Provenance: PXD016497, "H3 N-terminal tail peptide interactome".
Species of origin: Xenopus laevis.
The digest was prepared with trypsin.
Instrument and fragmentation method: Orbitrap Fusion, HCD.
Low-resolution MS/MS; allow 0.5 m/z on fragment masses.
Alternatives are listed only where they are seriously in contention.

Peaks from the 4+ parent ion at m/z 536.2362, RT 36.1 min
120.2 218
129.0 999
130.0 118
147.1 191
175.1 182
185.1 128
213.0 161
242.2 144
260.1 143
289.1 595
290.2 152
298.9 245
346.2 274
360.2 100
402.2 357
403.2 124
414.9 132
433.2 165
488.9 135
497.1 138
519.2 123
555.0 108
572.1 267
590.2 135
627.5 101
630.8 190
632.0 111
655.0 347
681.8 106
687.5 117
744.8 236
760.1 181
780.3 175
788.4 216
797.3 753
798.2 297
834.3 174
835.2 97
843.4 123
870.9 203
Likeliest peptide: GGARDDFDSGNRDDDFLGGR
Estimated confidence: 0.90
PTMs: none; Calculated mass: 2140.9158 Da; Intensity explained: 40%; Cleavages seen: 8 of 19; Taxon: Xenopus laevis; Observed mass: 2140.916 Da; Residues the ladder does not order: G1-D5, S9-D15
What each peak is:
y1	175.1
y3	289.1
y4	402.2
y12++	655.0
y15++	843.4
b6	572.1
b7++	360.2
b8	834.3
b15++	797.3
b16++	870.9
b15-H2O++	788.4
y4 isotope	403.2
b8 isotope	835.2